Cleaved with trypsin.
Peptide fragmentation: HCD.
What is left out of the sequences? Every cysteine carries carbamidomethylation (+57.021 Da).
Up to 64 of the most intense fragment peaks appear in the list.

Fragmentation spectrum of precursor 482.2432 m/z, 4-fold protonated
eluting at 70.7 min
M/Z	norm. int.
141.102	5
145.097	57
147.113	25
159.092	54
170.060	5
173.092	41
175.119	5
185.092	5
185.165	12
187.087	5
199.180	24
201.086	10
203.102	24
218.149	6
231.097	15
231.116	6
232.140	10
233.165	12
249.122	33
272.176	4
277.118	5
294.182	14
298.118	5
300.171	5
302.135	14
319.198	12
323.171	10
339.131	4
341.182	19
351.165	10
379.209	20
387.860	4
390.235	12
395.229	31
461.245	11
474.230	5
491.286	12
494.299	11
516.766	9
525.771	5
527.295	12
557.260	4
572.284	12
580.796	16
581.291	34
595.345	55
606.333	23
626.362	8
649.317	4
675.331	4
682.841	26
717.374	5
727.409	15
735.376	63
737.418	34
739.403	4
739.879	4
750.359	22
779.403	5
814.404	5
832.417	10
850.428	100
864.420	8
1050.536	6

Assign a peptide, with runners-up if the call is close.
TAEFLWQEGHTVHATAK - confident, 99%

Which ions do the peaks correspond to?
145.097 a2 | 147.113 y1 | 159.092 W immonium | 173.092 b2 | 218.149 y2 | 302.135 b3 | 319.198 y3 | 390.235 y4 | 461.245 y9^2 | 516.766 y10-H2O^2 | 525.771 y10^2 | 527.295 y5 | 580.796 y11-H2O^2 | 581.291 y11-NH3^2 | 626.362 y6 | 682.841 y12^2 | 727.409 y7 | 1050.536 y10